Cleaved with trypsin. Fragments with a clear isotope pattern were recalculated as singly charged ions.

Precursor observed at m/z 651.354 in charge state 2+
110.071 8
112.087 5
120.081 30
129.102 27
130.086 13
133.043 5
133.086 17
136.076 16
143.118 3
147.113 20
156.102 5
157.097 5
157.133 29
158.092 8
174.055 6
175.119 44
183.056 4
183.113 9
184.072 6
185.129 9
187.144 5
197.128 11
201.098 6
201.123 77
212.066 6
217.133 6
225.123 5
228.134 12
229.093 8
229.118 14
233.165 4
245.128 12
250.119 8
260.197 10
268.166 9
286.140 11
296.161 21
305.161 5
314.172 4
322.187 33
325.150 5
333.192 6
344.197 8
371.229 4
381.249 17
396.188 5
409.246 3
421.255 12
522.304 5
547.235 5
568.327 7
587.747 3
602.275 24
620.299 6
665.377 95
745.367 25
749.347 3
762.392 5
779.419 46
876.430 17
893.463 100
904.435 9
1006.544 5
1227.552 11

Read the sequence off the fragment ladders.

A precursor at m/z 651.354 with charge 2+ means a neutral mass of 1300.693 Da.

The y series goes from the C-terminus, and its starting value is water plus a proton (19.018):
y1 175.119: +156.101 = R
y2 322.187: +147.068 = F
y3 421.255: +99.068 = V
y4 568.327: +147.072 = F
y5 665.377: +97.050 = P
y6 779.419: +114.042 = N
y7 893.463: +114.044 = N
y8 1006.544: +113.081 = L/I
Difference between MH+ and the last y ion: 295.16 = an open gap

Beginning at a proton (1.007), read the b ions from the N-terminus:
b ion 225.123: +224.116 = an open gap
b ion 296.161: +71.038 = A
b ion 409.246: +113.085 = L/I

From these steps alone: (224.116 Da)ALNNPFVFR. I and L are not distinguished.

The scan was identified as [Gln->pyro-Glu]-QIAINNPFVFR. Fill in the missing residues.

Gap 224.116 -> [Gln->pyro-Glu]-QI (224.116)
Total: 1300.693 Da calculated, 1300.693 Da from the precursor.

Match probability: 0.99
Identified fragments:
112.087,imm. R-17
120.081,imm. F
157.133,internal IA-28
158.092,y1-17
175.119,y1
185.129,internal IA
197.128,a2
201.098,internal NN-28
217.133,internal PF-28
225.123,b2
228.134,internal IN
229.093,internal NN
245.128,internal PF
268.166,a3
296.161,b3
305.161,y2-17
322.187,y2
333.192,y5^2
344.197,internal PFV
381.249,a4
409.246,b4
421.255,y3
568.327,y4
620.299,b6-17
665.377,y5
762.392,y6-17
779.419,y6
876.430,y7-17
893.463,y7
1006.544,y8